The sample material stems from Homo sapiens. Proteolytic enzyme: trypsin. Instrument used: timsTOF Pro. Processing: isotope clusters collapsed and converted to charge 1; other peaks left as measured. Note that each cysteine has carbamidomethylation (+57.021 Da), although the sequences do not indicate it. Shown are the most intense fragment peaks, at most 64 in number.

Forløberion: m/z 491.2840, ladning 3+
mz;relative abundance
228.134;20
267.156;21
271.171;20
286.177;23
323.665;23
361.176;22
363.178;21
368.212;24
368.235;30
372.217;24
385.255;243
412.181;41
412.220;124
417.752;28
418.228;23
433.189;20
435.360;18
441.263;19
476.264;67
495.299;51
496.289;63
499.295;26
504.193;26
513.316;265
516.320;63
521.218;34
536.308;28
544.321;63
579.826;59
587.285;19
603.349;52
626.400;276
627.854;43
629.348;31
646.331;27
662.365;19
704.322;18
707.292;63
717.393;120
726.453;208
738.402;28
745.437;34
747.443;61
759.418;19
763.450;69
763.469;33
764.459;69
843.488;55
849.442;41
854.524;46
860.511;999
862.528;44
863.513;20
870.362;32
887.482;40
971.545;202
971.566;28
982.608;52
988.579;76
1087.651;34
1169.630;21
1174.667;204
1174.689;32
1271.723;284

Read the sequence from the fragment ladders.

A precursor at m/z 491.2840 with charge 3+ means a neutral mass of 1470.830 Da.

y series, reading in from the C-terminus, initial value water plus a proton (19.018):
y(n) 385.255: +366.237 = a stretch that the mass alone does not identify
y(n) 513.316: +128.061 = Q
y(n) 626.400: +113.084 = L/I
y(n) 763.450: +137.050 = H
y(n) 860.511: +97.061 = P
y(n) 988.579: +128.068 = Q
y(n) 1087.651: +99.072 = V
y(n) 1174.667: +87.016 = S
y(n) 1271.723: +97.056 = P
Remainder from the last y ion to MH+: 200.11 = a gap that fits L/I + S, or T + V (order open)

Partial sequence: {200.11}PSVQPHLQ{366.237}. Each L may be isoleucine.

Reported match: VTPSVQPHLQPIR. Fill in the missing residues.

Gap 200.11 -> VT (200.116)
Gap 366.237 -> PIR (366.238)
Peptide mass: 1470.831 Da (calculated).

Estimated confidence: very high
Peak assignments: 228.134 is int VQ | 271.171 is y2-NH3 | 363.178 is int QPH | 368.235 is y3-NH3 | 385.255 is y3 | 412.220 is int PSVQ | 476.264 is int QPHL | 496.289 is y4-NH3 | 513.316 is y4 | 544.321 is y9++ | 626.400 is y5 | 627.854 is y11-NH3++ | 646.331 is int PSVQPH | 763.450 is y6 | 843.488 is y7-NH3 | 860.511 is y7 | 971.545 is y8-NH3 | 988.579 is y8 | 1087.651 is y9 | 1174.667 is y10 | 1271.723 is y11